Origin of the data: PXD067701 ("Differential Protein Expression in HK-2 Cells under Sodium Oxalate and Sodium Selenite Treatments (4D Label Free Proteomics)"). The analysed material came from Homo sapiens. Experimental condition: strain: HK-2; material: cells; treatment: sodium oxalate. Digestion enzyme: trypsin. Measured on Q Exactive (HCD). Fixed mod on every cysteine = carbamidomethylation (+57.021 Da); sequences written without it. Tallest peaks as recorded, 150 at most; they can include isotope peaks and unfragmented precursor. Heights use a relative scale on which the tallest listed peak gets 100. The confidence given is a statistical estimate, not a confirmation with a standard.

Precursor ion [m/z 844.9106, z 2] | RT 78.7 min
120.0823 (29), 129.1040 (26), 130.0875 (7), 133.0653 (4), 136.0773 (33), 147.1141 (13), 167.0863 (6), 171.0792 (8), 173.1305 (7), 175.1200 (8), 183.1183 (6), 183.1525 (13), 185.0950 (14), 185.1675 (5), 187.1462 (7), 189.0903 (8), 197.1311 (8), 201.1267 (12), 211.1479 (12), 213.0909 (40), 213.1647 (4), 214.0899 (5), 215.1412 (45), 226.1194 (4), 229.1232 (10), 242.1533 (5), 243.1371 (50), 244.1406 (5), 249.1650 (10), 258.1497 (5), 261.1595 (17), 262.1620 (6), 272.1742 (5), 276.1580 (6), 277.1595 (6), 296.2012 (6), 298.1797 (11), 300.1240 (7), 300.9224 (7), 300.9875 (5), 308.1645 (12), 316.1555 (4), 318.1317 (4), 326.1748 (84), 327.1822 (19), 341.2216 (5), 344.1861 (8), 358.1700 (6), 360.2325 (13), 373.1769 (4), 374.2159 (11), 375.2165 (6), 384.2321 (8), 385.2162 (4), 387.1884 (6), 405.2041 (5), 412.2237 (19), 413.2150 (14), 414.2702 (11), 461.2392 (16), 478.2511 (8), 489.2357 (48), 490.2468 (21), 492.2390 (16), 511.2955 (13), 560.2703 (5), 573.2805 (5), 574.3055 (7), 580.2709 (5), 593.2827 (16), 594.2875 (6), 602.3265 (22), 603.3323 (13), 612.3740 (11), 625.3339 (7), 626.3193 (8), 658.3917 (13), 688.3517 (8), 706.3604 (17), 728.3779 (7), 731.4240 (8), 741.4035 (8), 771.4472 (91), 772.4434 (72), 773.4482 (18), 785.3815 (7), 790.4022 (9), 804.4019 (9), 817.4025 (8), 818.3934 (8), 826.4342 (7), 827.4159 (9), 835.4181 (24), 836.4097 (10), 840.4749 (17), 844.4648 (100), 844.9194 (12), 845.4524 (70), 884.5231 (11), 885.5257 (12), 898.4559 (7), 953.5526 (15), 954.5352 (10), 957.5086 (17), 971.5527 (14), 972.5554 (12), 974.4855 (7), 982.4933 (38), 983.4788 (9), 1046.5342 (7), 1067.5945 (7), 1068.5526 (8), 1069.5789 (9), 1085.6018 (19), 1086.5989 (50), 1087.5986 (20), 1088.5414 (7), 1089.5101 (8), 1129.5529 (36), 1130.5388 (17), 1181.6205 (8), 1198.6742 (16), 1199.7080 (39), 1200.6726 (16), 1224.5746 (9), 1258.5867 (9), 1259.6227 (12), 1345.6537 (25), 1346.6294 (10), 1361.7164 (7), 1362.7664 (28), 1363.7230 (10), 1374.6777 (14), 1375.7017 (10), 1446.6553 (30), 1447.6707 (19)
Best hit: LETSEFFELTSEEK
Match confidence: 99%
Competing matches: none close
Mods: none
Elemental formula: C75H113N15O29
Monoisotopic mass: 1687.7829 Da
Matched intensity: 28%
Bonds covered: 12 of 13
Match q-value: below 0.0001
From protein: Tyrosine-protein kinase BAZ1B (BAZ1B, Q9UIG0)
Taxon: Homo sapiens
Assigned peaks: F immonium 120.0823 | y1-18 129.1040 | y1-17 130.0875 | y1 147.1141 | a2 215.1412 | b2 243.1371 | b2 13C 244.1406 | y2-18 258.1497 | y2 276.1580 | int. ETS-18 300.1240 | int. ETS 318.1317 | b3-18 326.1748 | b3 344.1861 | y3-18 387.1884 | y3 405.2041 | b4-18 413.2150 | y4 492.2390 | b5 560.2703 | y5 593.2827 | y5 13C 594.2875 | y6-18 688.3517 | y6 706.3604 | y7-18 817.4025 | y7-17 818.3934 | y7 835.4181 | precursor-17^2+ 836.4097 | y8 982.4933 | y9 1129.5529 | y10 1258.5867 | y11 1345.6537 | y12 1446.6553 | y12 13C 1447.6707